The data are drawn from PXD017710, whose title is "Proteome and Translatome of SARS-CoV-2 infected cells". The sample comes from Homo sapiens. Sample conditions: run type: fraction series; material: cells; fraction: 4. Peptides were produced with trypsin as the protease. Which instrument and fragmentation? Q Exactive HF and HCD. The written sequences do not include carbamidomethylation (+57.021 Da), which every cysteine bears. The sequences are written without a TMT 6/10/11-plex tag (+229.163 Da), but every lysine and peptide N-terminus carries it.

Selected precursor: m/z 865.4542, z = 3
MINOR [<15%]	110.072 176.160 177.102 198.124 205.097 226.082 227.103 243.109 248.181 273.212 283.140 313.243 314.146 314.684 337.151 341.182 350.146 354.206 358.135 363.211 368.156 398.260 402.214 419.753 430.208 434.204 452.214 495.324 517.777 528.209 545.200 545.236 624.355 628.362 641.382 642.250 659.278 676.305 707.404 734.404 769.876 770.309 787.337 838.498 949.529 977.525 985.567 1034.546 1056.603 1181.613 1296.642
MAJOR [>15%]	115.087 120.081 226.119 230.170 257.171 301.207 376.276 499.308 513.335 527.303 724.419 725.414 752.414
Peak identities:
110.072,immonium H
120.081,immonium F
177.102,internal-GF-CO
198.124,internal-PQ-CO
205.097,internal-GF
226.119,internal-PQ
227.103,internal-PE
230.170,cleaved tag
243.109,internal-NQ
257.171,y2²⁺
273.212,a1
283.140,internal-PQG
301.207,b1
314.146,internal-NQA
314.684,y3²⁺
350.146,internal-PDH
354.206,y4-H2O²⁺
358.135,internal-DNQ
363.211,y4²⁺
376.276,y1
398.260,b2
419.753,y5²⁺
430.208,internal-PQGF
452.214,internal-PEPQ
495.324,y2-H2O
499.308,a3
513.335,y2
527.303,b3
545.236,internal-PQGFD
624.355,b4
628.362,y3
659.278,internal-PQGFDN
707.404,y4-H2O
724.419,a5
725.414,y4
734.404,b5-H2O
752.414,b5
838.498,y5
949.529,a7
977.525,b7
985.567,y6
1034.546,b8
1056.603,y7
1181.613,b9
1296.642,b10
Proposed peptides:
1. APEPQPQGFDNQAFLPDHK, 0.99
Molecular formula: C112[13C]8H178N28[15N]2O34
Theoretical neutral mass: 2593.3331 Da
Bond coverage: 16 of 18
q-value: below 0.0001
Species: Homo sapiens
Precursor neutral mass: 2593.341 Da
Residues whose order the peaks leave open: P6-Q7, N11-Q12